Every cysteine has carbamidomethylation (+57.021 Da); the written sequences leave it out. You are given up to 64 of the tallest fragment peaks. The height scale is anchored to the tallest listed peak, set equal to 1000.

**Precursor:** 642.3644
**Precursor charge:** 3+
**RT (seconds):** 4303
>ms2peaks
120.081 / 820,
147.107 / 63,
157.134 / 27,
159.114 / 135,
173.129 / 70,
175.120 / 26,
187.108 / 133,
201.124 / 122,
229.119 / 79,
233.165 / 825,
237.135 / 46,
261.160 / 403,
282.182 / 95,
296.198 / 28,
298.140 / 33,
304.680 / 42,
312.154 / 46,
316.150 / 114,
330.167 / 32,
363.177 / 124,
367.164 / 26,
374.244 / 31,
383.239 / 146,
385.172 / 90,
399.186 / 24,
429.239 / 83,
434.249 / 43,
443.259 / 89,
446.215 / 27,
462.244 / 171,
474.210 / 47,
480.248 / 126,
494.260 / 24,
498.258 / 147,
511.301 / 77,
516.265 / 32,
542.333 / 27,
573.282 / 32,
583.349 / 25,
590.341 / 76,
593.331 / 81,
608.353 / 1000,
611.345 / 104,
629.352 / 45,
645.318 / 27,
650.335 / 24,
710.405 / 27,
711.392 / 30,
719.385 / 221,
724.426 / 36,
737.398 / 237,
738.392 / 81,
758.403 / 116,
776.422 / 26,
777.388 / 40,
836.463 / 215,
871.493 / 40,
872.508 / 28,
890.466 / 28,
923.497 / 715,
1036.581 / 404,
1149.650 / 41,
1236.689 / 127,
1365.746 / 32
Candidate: FLLSVESILSVEPGAHVK
Reliability: confident
Formula: C89H145N21O26; Calculated monoisotopic mass: 1924.0670 Da; Mass error: +2.3 ppm; Intensity explained: 82%; Backbone bonds with an ion: 12 of 17; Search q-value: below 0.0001; Order taken from the database: F1-L2, S4-V5, G14-A15, H16-K18
Peaks accounted for: 608.35 y6; 233.17 a2; 120.08 imm. F; 923.50 y9; 1036.58 y10; 261.16 b2; 737.40 y7; 719.39 y7-18; 836.46 y8; 462.24 y9(2+); 383.24 y3; 159.11 internal SV-28; 187.11 internal SV; 1236.69 y12; 363.18 internal PGAH; 201.12 internal LS; 758.40 b7-18; 316.15 internal SVE; 443.26 b4-18; 429.24 internal LSVE; 229.12 internal VE; 511.30 y5; 173.13 internal LS-28; 312.15 internal ESI-18; 237.14 internal HV; 304.68 y6(2+); 1149.65 y11; 871.49 b8-18; 298.14 internal SVE-18; 1365.75 y13; 330.17 internal ESI; 374.24 b3; 542.33 b5-18; 776.42 b7

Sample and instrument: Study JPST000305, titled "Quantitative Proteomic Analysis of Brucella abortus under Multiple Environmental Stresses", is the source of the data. The sample under study is from Brucella abortus. Recorded for this sample: strain: 104-M; material: cells. Proteins were digested with trypsin. The instrument in this experiment was Q Exactive.